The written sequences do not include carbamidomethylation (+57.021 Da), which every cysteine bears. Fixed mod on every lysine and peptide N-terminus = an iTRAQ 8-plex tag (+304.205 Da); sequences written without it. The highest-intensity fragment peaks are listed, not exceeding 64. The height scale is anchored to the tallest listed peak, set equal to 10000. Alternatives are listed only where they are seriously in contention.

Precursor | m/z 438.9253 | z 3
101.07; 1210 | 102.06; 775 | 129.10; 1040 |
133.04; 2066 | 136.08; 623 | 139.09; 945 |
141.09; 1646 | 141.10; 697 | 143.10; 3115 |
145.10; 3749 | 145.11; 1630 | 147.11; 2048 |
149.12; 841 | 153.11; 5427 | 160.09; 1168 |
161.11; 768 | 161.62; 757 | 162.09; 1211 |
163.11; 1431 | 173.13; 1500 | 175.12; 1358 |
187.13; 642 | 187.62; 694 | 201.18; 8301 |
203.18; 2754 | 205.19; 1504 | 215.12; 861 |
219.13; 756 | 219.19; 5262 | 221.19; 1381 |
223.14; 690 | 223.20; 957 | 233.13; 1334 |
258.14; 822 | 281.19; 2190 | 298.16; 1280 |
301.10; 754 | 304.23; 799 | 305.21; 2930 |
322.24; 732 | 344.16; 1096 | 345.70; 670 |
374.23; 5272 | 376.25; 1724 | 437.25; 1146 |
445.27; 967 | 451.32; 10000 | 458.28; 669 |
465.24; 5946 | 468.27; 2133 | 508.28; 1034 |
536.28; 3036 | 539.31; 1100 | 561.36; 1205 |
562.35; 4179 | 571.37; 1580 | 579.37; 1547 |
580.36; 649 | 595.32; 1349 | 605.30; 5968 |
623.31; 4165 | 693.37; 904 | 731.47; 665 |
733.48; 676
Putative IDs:
  TGCIGAK (70%)
  other (30%)
Measured neutral mass: 1313.754 Da
Identified fragments: 133.04: imm. C(cam), 445.27: b2-H2O, 451.32: y1, 561.36: y3-H2O, 562.35: y3-NH3, 579.37: y3, 595.32: a3, 605.30: b3-H2O, 623.31: b3

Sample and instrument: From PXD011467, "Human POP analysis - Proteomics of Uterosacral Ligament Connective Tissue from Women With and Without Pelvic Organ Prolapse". The sample was obtained from Homo sapiens. The sample: material: uterosacral ligament connective tissue. Digestion protease: trypsin. Recorded on Q Exactive.